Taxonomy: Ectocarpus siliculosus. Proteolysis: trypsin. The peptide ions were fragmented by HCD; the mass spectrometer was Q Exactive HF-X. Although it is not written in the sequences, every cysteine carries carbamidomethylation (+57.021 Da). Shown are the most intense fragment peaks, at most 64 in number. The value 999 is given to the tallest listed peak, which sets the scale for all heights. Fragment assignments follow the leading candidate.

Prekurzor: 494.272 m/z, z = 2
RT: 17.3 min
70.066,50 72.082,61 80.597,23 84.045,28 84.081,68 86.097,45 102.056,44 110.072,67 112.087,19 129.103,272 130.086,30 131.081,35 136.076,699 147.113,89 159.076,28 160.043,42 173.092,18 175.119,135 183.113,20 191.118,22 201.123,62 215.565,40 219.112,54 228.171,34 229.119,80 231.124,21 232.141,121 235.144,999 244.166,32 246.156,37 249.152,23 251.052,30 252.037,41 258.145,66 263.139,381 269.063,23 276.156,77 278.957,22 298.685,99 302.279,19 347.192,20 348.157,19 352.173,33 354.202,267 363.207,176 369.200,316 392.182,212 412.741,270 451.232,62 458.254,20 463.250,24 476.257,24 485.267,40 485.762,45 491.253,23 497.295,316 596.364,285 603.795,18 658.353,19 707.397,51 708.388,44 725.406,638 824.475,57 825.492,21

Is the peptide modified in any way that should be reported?
No modifications to list.

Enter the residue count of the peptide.
It contains 8 residues.

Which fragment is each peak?
ion	m/z
y1 +R	175.119
y2 +G	232.141
y3 +H	369.200
y4 +K	497.295
y4^2	249.152
y5 +V	596.364
y5^2	298.685
y6 +E	725.406
y6^2	363.207
y7 +V	824.475
y7^2	412.741
b2 +YV	263.139
b3 +E	392.182
b4 +V	491.253
y3-NH3	352.173
y6-H2O	707.397
y6-H2O^2	354.202
a2	235.144
parent-H2O^2	485.267
parent-NH3^2	485.762
int VE-CO	201.123
int VK	228.171
int VE	229.119
imm V	72.082
imm E-H2O	84.045
imm K-NH3	84.081
imm E	102.056
imm H	110.072
imm R-NH3	112.087
imm Y	136.076

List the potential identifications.
YVEVKHGR (confidence 99%)

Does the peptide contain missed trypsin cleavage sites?
The enzyme failed to cut after K5, giving a count of 1.

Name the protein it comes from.
Light harvesting complex protein (LHCP48, D8LNK6), residues 74 to 81; it is shared, with other genes numbering 13.